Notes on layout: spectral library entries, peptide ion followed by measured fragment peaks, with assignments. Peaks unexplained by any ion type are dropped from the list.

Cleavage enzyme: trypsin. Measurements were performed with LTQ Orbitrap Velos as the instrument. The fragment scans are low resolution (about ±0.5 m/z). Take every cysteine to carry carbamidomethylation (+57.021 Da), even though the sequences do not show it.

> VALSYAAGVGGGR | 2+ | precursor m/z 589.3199
289.34 21 y3
346.34 91 y4
371.35 13 b4
445.43 30 y5
502.28 100 y6
504.42 43 y11^2
605.62 44 b6
644.41 75 y8
676.42 39 b7
807.61 45 y9
808.54 24 y9 isotope
832.57 19 b9
894.53 39 y10
895.53 13 y10 isotope
1007.66 18 y11
Estimated confidence: 99%

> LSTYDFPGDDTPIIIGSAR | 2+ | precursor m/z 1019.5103
390.32 9 y4
503.32 12 y5
562.33 3 b5-18
616.40 7 y6
656.62 6 y13^2
709.40 6 b6-18
727.41 7 b6
730.08 10 y14^2
826.64 23 y8
827.60 8 y8 isotope
927.64 13 y9
928.65 4 y9 isotope
1042.61 9 y10
1043.67 4 y10 isotope
1157.68 4 y11
1158.63 3 y11 isotope
1212.58 3 b11
1214.65 10 y12
1215.72 5 y12 isotope
1293.74 3 y13-18
1294.70 3 y13-17
1311.71 100 y13
1312.73 62 y13 isotope
1422.71 3 b13
1458.78 10 y14
1459.86 6 y14 isotope
1535.78 3 b14
1536.75 3 b14 isotope
1573.84 6 y15
1574.79 4 y15 isotope
1648.87 6 b15
1649.87 4 b15 isotope
Estimated confidence: 99%